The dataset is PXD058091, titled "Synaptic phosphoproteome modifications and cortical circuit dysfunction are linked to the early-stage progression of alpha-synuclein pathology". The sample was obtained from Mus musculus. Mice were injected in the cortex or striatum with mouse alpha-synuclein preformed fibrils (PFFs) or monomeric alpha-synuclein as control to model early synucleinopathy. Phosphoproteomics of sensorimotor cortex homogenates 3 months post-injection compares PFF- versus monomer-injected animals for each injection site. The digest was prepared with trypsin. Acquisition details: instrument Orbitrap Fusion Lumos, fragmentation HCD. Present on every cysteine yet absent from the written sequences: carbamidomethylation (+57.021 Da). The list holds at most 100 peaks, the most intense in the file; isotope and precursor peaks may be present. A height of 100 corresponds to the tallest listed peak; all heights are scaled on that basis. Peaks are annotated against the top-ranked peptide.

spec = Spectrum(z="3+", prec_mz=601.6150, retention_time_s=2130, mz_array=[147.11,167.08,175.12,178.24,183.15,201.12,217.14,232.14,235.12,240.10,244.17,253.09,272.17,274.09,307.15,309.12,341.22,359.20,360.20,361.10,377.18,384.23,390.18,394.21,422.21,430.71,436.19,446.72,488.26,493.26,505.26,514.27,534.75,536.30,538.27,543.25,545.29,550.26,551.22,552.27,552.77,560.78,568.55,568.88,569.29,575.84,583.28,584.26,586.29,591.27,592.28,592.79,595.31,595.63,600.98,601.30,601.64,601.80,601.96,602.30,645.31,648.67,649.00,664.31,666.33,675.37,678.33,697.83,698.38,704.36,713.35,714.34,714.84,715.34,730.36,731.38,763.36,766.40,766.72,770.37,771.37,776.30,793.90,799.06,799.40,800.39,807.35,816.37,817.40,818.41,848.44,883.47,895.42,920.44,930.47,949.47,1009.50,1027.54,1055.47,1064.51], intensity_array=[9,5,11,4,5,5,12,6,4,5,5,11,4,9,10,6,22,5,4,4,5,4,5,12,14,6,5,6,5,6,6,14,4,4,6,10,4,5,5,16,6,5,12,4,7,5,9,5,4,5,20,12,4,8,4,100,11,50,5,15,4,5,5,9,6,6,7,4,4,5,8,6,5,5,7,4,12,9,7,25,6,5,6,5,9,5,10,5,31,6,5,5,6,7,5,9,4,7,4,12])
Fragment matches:
mz,ion
175.12,y1+
232.14,y2+
360.20,y3+
488.26,y4+
730.36,y6+
817.40,y7+
930.47,y8+
1027.54,y9+
514.27,y9++
240.10,b2+
776.30,b6+
505.26,y9-H2O++
569.29,y10-H2O++
309.12,b3-H3PO4+
422.21,b4-H3PO4+
550.26,b5-H3PO4+
678.33,b6-H3PO4+
1055.47,b9-H2O+
818.41,y7+ 13C
Candidate sequences:
* [-17.0265]-QQS[+79.9663]LQQPLSQNQQGR (prob. 99%)
Molecular formula: C70H116N25O29P | Monoisotopic mass: 1801.8108 Da | Precursor mass error: +6.8 ppm | Intensity explained: 17% | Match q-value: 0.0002 | Order taken from the database: Q1-Q2, S3-Q6, Q10-N11